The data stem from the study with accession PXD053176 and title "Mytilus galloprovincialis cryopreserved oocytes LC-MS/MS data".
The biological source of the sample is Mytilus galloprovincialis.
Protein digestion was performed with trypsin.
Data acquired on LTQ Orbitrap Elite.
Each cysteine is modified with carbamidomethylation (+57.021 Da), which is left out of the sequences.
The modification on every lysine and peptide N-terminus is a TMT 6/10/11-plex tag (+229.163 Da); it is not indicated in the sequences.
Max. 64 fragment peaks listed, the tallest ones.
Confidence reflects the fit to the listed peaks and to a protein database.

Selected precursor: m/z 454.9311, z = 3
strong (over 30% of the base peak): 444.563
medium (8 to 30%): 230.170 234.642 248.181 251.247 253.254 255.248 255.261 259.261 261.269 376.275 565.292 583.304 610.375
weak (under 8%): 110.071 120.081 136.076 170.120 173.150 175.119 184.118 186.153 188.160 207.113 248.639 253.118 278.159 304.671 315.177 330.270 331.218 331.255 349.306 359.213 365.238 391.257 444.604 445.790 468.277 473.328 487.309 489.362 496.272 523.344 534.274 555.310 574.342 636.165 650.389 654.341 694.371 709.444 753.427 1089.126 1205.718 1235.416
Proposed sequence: EHSAVSFK
ID confidence: 0.99
Molecular formula: C56[13C]8H101N13[15N]2O17; Monoisotopic mass: 1361.7709 Da; Share of listed intensity explained: 28%; Organism: Mytilus galloprovincialis; Measured neutral mass: 1361.771 Da
Ion assignments:
110.071,imm H
120.081,imm F
230.170,tag ion
248.639,b2^2+
331.218,a1
359.213,b1
376.275,y1
468.277,a2
496.272,b2
523.344,y2
555.310,a3
565.292,b3-H2O
583.304,b3
610.375,y3
654.341,b4
709.444,y4